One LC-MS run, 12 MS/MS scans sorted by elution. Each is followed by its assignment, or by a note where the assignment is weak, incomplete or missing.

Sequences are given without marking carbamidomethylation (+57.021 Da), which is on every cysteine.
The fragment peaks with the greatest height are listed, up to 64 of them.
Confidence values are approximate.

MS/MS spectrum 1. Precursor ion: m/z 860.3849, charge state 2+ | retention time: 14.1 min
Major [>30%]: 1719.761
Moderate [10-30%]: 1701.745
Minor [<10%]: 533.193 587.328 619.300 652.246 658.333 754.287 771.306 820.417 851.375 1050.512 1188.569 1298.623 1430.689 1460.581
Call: CEDKHTEAVTCELK
How sure: very strong, 99%
Lower-ranked matches: none found
Chemical formula: C69H114N20O27S2
Bond coverage: 7 of 13
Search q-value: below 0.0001
Measured neutral mass: 1718.755 Da
Residues whose order the peaks leave open: C1-E2, A8-E12, L13-K14
Fragment matches: 533.193 [b4], 652.246 [b5-H2O], 658.333 [y11^2+], 754.287 [b6-NH3], 771.306 [b6], 820.417 [y7], 851.375 [precursor-H2O^2+], 1050.512 [y9], 1298.623 [y11-NH3], 1430.689 [y12], 1460.581 [b12], 1719.761 [precursor]

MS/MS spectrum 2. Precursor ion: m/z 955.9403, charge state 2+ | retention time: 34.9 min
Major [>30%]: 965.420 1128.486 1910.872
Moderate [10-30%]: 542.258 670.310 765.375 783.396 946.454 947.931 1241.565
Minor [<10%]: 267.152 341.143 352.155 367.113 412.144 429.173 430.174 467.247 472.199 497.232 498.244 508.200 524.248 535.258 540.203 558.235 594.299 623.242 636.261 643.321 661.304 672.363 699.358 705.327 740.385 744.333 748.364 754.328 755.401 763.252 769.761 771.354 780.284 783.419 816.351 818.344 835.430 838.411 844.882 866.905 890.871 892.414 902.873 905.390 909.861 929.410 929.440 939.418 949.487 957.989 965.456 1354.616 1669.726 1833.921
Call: LQNGEQIYPNCQYQR
How sure: very strong, 99%
Lower-ranked matches: none found
Chemical formula: C81H123N25O27S
Bond coverage: 7 of 14
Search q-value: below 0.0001
Measured neutral mass: 1909.866 Da
Residues whose order the peaks leave open: L1-Q2, N3-E5, P9-N10, Q12-R15
Fragment matches: 429.173 [QNGE internal], 524.248 [b5-H2O], 542.258 [b5], 594.299 [y4], 670.310 [b6], 754.328 [y5], 755.401 [a7], 765.375 [b7-H2O], 783.396 [b7], 890.871 [y14-NH3^2+], 929.440 [b8-NH3], 946.454 [b8], 965.420 [y7], 1128.486 [y8], 1241.565 [y9], 1669.726 [y13], 1910.872 [precursor]

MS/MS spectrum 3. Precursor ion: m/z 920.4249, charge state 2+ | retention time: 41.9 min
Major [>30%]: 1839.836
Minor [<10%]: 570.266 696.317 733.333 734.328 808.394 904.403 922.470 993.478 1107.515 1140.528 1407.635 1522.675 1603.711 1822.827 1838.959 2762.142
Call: FAVDHYNGQSNDAFVR
How sure: strong, 90%
Lower-ranked matches: none found
Chemical formula: C81H114N24O26
Bond coverage: 7 of 15
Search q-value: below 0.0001
Measured neutral mass: 1838.835 Da
Residues whose order the peaks leave open: F1-V3, S10-R16
Fragment matches: 570.266 [b5], 733.333 [b6], 808.394 [y7], 904.403 [b8], 993.478 [y9], 1107.515 [y10], 1407.635 [y12], 1522.675 [y13], 1603.711 [y14-H2O], 1839.836 [precursor]

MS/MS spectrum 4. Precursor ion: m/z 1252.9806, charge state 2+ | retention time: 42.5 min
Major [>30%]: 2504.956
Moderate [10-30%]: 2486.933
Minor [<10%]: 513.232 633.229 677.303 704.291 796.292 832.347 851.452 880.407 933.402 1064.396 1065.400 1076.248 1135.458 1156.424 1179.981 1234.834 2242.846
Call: VYDYYQTSDQSETEYTSHCE
How sure: strong, 90%
Lower-ranked matches: none found
Chemical formula: C106H145N25O44S
Bond coverage: 8 of 19
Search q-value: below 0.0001
Measured neutral mass: 2503.947 Da
Residues whose order the peaks leave open: V1-Y2, S8-D9, Q10-E14, T16-E20
Fragment matches: 633.229 [y5], 704.291 [b5], 796.292 [y6], 832.347 [b6], 933.402 [b7], 1064.396 [y17^2+], 1135.458 [b9], 2242.846 [y18], 2504.956 [precursor]

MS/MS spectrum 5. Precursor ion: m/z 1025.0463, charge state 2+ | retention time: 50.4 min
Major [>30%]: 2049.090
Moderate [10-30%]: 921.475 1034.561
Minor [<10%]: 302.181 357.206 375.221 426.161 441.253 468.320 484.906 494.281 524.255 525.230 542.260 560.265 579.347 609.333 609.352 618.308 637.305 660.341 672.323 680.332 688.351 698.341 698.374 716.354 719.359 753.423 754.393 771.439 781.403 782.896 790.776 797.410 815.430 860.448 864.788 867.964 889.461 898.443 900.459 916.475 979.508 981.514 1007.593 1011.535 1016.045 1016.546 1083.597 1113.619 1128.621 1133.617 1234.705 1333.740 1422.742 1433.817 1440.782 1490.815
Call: GVASSGTGVVTVLPSQPHDIK
How sure: strong, 90%
Lower-ranked matches: none found
Chemical formula: C89H149N25O30
Bond coverage: 9 of 20
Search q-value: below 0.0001
Measured neutral mass: 2048.078 Da
Residues whose order the peaks leave open: G1-S4, S5-T7, G8-V9, P14-Q16, P17-H18, D19-K21
Fragment matches: 357.206 [y3-H2O], 375.221 [y3], 542.260 [b7-H2O], 560.265 [b7], 609.333 [y5], 698.341 [b9-H2O], 716.354 [b9], 797.410 [b10-H2O], 815.430 [b10], 867.964 [y17^2+], 916.475 [b11], 921.475 [y8], 1016.045 [precursor-H2O^2+], 1016.546 [precursor-NH3^2+], 1034.561 [y9], 1128.621 [b13], 1133.617 [y10], 1333.740 [y12], 1422.742 [b16-H2O], 1440.782 [b16], 2049.090 [precursor]

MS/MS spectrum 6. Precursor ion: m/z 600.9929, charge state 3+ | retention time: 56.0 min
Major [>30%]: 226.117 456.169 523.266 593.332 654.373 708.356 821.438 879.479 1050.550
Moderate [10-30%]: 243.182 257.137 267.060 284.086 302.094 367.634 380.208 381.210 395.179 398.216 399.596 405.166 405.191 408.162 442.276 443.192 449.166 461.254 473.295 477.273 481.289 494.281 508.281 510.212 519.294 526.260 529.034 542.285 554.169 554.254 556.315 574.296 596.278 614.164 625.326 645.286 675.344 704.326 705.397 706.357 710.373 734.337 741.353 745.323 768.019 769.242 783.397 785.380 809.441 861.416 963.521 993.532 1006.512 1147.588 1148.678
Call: KQHFLPGATLDGEFIK
How sure: strong, 90%
Lower-ranked matches: none found
Chemical formula: C84H129N21O23
Bond coverage: 7 of 15
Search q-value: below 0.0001
Measured neutral mass: 1799.957 Da
Residues whose order the peaks leave open: K1-L5, G12-K16
Fragment matches: 226.117 [PGA internal], 398.216 [HFL internal], 449.166 [DGEF internal], 574.296 [y11^2+], 593.332 [y5], 654.373 [b5], 708.356 [y6], 821.438 [y7], 879.479 [b8], 963.521 [b9-NH3], 993.532 [y9], 1050.550 [y10], 1147.588 [y11]

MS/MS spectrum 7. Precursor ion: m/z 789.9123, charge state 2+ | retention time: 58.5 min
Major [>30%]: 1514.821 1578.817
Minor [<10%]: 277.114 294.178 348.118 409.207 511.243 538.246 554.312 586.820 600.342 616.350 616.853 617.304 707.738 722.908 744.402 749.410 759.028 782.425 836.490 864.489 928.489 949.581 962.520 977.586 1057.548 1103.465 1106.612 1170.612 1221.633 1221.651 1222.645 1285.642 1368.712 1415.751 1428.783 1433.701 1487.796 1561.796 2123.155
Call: AM(ox)ELRPTLIEDFK
How sure: strong, 90%
Lower-ranked matches: none found
Chemical formula: C70H115N17O22S
Bond coverage: 6 of 12
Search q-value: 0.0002
Measured neutral mass: 1577.810 Da
Residues whose order the peaks leave open: A1-E3, L4-R5, P6-L8, F12-K13
Fragment matches: 294.178 [y2], 348.118 [b3], 409.207 [y3], 538.246 [y4], 616.350 [y10^2+], 617.304 [b5], 864.489 [b8-CH4SO], 928.489 [b8], 962.520 [y8], 1106.612 [b10-CH4SO], 1170.612 [b10], 1221.633 [b11-CH4SO], 1285.642 [b11], 1368.712 [b12-CH4SO], 1578.817 [precursor]

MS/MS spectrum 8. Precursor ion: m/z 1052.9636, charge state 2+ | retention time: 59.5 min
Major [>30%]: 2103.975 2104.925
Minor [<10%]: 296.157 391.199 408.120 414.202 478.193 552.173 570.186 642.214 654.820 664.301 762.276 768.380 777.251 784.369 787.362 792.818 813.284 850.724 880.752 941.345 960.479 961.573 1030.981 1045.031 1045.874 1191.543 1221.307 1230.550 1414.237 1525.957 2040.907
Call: SGYDM(ox)PDTYVENVAGVPM(ox)K
How sure: weak, 60%
Lower-ranked matches: none found
Measured neutral mass: 2103.913 Da
Fragment matches: 391.199 [y3], 552.173 [b5-H2O], 570.186 [b5], 768.380 [y14^2+], 960.479 [y9], 2104.925 [precursor]

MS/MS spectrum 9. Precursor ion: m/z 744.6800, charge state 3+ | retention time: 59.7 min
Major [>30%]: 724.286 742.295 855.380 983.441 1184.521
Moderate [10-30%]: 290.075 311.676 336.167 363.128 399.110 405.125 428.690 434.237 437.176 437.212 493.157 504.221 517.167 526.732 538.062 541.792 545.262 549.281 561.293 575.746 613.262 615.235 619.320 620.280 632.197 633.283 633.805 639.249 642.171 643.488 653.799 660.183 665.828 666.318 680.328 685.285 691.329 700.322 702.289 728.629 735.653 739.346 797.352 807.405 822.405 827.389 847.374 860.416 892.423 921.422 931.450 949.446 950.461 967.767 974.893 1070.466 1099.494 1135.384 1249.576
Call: SSEHDSVIQSNVGSWGQWTK
How sure: strong, 90%
Lower-ranked matches: none found
Chemical formula: C96H142N28O34
Bond coverage: 9 of 19
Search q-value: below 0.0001
Measured neutral mass: 2231.018 Da
Residues whose order the peaks leave open: S1-V7, S14-W15, G16-Q17, W18-K20
Fragment matches: 434.237 [y3], 526.732 [b10-H2O^2+], 545.262 [y4-NH3], 619.320 [y5], 633.283 [b12-H2O^2+], 680.328 [y12-H2O^2+], 724.286 [b7-H2O], 742.295 [b7], 827.389 [a8], 855.380 [b8], 892.423 [y7], 949.446 [y8], 983.441 [b9], 1070.466 [b10], 1184.521 [b11], 1249.576 [y11]

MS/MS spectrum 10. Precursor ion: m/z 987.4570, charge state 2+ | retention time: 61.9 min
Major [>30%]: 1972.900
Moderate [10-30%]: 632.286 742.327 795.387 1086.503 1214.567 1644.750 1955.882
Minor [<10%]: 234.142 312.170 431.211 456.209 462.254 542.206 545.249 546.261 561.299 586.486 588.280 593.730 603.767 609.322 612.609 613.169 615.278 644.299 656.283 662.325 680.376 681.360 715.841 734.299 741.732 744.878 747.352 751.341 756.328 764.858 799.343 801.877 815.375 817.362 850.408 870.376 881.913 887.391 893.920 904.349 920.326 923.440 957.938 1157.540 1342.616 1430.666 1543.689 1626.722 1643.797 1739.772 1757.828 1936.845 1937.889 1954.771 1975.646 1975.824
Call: DTITNSQGAYQDAFDISK
How sure: very strong, 99%
Lower-ranked matches: none found
Chemical formula: C84H128N22O33
Bond coverage: 13 of 17
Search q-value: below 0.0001
Measured neutral mass: 1972.899 Da
Residues whose order the peaks leave open: D1-T2, D12-A13, D15-I16, S17-K18
Fragment matches: 234.142 [y2], 431.211 [b4], 462.254 [y4], 545.249 [b5], 609.322 [y5], 632.286 [b6], 742.327 [b7-H2O], 795.387 [y7], 799.343 [b8-H2O], 817.362 [b8], 923.440 [y8], 1086.503 [y9], 1157.540 [y10], 1214.567 [y11], 1342.616 [y12], 1543.689 [y14], 1626.722 [y15-H2O], 1644.750 [y15], 1757.828 [y16]

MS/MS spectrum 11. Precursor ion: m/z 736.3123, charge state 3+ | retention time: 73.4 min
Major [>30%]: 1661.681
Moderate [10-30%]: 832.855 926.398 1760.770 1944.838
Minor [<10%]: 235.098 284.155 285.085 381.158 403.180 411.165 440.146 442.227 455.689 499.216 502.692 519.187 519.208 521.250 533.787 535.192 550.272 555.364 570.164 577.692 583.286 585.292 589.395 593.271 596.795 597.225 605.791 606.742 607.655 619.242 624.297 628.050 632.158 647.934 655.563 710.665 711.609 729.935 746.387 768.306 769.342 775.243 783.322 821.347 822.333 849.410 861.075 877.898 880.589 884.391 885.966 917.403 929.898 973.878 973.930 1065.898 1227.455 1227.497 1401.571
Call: DFPSVPYSSWDFNDDKCK
How sure: strong, 90%
Lower-ranked matches: none found
Chemical formula: C99H135N23O33S
Bond coverage: 7 of 17
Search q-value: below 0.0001
Measured neutral mass: 2205.915 Da
Residues whose order the peaks leave open: D1-F2, P3-S4, P6-Y7, W10-D11, F12-D14, D15-K18
Fragment matches: 519.187 [DDKC internal], 550.272 [y4], 822.333 [y13-H2O^2+], 926.398 [y7], 1227.497 [y9], 1401.571 [y11], 1661.681 [y13], 1760.770 [y14], 1944.838 [y16]

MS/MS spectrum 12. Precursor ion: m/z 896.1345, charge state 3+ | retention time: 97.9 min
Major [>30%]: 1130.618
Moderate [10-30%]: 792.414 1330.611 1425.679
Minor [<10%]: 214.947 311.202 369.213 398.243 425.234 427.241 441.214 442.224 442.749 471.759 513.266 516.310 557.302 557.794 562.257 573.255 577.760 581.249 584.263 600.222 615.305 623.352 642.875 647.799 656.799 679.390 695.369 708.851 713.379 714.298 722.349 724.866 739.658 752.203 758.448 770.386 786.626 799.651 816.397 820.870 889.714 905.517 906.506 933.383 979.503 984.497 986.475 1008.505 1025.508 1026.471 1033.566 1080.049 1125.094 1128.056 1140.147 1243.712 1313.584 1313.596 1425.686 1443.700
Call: GLNLDSLDGTGDATLIPQLFEQLQK
How sure: strong, 90%
Lower-ranked matches: none found
Chemical formula: C118H192N30O41
Bond coverage: 11 of 24
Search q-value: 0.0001
Measured neutral mass: 2685.382 Da
Residues whose order the peaks leave open: G1-L4, S6-L7, D8-T10, G11-T14, F20-E21, Q22-K25
Fragment matches: 398.243 [b4], 513.266 [b5], 516.310 [y4], 557.302 [y9-NH3^2+], 695.369 [b7-H2O], 713.379 [b7], 792.414 [y6], 905.517 [y7], 986.475 [b10], 1025.508 [b11-H2O], 1026.471 [b11-NH3], 1033.566 [y8], 1130.618 [y9], 1243.712 [y10], 1313.584 [b14-NH3], 1330.611 [b14], 1425.686 [b15-H2O], 1443.700 [b15]

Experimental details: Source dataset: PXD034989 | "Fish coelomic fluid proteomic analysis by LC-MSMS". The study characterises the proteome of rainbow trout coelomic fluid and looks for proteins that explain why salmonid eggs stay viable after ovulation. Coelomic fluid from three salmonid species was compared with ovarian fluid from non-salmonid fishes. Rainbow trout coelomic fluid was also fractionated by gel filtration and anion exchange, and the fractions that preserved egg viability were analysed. Enzyme: trypsin. MS/MS acquired on timsTOF Pro.